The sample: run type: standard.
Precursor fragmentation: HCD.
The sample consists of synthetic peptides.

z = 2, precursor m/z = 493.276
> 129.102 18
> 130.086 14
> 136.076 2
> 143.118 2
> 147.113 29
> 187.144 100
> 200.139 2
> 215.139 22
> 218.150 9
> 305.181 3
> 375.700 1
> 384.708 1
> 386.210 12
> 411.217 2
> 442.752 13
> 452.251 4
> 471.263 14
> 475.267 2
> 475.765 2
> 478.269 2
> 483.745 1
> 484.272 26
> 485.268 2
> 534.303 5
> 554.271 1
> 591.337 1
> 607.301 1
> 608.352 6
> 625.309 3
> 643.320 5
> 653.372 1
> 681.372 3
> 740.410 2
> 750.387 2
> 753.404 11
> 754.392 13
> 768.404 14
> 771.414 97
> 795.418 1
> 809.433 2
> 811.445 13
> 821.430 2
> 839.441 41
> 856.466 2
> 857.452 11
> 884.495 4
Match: TIYRFSAK
Match probability: 0.99
Modifications: none; Bond coverage: 7 of 7
Annotation: y1-H2O (129.10), y1-NH3 (130.09), imm. Y (136.08), y1 (147.11), a2 (187.14), y2-H2O (200.14), b2 (215.14), y2 (218.15), y3 (305.18), b6-H2O++ (375.70), b6++ (384.71), y6++ (386.21), b7-H2O++ (411.22), y7++ (442.75), y4 (452.25), precursor-H2O++ (484.27), b4 (534.30), internal YRFS (554.27), y5 (608.35), a5 (653.37), b5 (681.37), a6 (740.41), b6-H2O (750.39), y6-H2O (753.40), y6-NH3 (754.39), b6 (768.40), y6 (771.41), a7 (811.45), b7-H2O (821.43), b7 (839.44), y7 (884.50)